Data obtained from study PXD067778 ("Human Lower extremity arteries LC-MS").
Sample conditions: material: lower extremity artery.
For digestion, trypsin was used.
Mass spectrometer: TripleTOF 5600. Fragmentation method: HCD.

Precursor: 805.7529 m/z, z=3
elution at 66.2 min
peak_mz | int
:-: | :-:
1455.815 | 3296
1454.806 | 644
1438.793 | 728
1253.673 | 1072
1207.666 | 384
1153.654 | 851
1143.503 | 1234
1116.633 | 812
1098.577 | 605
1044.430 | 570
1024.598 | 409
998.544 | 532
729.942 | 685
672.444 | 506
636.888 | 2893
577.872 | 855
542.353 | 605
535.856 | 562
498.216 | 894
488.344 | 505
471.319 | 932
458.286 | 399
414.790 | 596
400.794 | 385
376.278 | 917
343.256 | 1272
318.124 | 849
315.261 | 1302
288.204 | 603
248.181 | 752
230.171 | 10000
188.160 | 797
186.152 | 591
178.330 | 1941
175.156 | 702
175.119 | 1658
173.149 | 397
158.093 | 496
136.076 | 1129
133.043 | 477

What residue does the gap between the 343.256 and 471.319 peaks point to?
The difference is 128.063, which corresponds to glutamine (Q), residue mass 128.059.

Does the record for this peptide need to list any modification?
Yes. On the peptide: a TMT 6/10/11-plex tag on the N-terminus, a TMT 6/10/11-plex tag on K3 and carbamidomethylation on C15.

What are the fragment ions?
y1 +R (175.119); y3 +YC[Carbamidomethyl] (498.216); y8 (1044.430); y9 +V (1143.503); b1 +[TMT6plex]-I (343.256); b2 +Q (471.319); b3^2 +K[TMT6plex] (414.790); b5^2 +LE (535.856); b7^2 +SD (636.888); b9^2 +VS (729.942); y1-NH3 (158.093); y2-NH3 (318.124); a1 (315.261); C(cam) immonium (133.043); Y immonium (136.076); cleaved tag (230.171)

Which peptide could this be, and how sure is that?
[TMT6plex]-IQK[TMT6plex]LESDVSAQMEYC[Carbamidomethyl]R (confident)

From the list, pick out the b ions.
b1, b2, b3, b5, b7 and b9.

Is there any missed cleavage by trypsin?
Yes, 1: after K3.